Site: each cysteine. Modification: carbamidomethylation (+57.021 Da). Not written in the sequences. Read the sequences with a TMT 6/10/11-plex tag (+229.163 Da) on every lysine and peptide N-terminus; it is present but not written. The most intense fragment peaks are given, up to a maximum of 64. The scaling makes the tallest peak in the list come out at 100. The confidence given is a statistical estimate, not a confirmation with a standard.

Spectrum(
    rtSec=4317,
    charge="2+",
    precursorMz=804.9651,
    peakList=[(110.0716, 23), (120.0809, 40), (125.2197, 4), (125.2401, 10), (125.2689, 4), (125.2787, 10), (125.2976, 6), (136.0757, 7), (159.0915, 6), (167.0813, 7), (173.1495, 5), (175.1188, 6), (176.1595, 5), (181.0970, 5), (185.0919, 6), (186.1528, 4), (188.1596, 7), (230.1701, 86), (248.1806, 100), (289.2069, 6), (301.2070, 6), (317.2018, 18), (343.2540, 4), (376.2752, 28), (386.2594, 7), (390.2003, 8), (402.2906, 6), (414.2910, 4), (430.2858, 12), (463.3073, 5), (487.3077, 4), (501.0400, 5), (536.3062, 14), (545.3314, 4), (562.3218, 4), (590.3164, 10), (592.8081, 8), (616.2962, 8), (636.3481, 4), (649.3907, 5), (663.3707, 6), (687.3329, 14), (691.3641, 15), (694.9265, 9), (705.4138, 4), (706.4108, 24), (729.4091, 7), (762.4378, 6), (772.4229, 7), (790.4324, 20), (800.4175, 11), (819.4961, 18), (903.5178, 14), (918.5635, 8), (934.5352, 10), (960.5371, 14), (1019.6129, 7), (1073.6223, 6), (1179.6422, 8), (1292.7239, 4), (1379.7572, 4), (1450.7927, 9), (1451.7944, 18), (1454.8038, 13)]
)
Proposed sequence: SICTVLGLCK [very strong]
Cleavages seen: 9 of 9 | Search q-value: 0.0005 | Source protein: Prosaposin (psap, A0A8C4ZQK0) | Species: Gadus morhua
Identified fragments: 230.1701 [tag ion], 289.2069 [a1+], 317.2018 [b1+], 376.2752 [y1+], 402.2906 [a2+], 430.2858 [b2+], 536.3062 [y2+], 562.3218 [a3+], 590.3164 [b3+], 649.3907 [y3+], 663.3707 [a4+], 691.3641 [b4+], 706.4108 [y4+], 762.4378 [a5+], 772.4229 [b5-H2O+], 790.4324 [b5+], 819.4961 [y5+], 903.5178 [b6+], 918.5635 [y6+], 960.5371 [b7+], 1019.6129 [y7+], 1073.6223 [b8+], 1179.6422 [y8+], 1292.7239 [y9+]

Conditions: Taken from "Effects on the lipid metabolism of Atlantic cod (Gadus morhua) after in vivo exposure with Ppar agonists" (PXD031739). The sample comes from Gadus morhua. Conditions of this sample: material: liver. The digesting enzyme was trypsin. Data were collected with HCD fragmentation on Q Exactive.